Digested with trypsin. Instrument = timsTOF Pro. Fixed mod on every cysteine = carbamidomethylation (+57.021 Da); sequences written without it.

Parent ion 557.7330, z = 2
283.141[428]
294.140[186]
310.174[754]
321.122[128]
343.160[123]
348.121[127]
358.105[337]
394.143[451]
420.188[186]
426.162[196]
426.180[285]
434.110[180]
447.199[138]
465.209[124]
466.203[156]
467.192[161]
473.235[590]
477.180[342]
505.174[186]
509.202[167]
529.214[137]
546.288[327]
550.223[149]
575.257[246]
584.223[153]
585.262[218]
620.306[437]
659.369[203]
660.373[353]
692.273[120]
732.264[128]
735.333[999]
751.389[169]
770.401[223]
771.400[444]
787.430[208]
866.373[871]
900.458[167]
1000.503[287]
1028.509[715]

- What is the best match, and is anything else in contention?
  M[+15.9949]TMDFYYK
Reliability: confident, 98%

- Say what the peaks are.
  y2 = 310.17, int TMD = 348.12, int MDF = 394.14, int DFY = 426.16, y3 = 473.24, y4 = 620.31, y5 = 735.33, y6 = 866.37

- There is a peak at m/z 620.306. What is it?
  The signal at m/z 620.306 is annotated y4: the last 4 residues (FYYK), charge 1+.

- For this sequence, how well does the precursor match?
  The m/z calculates to 557.7328, so the error is +0.3 ppm.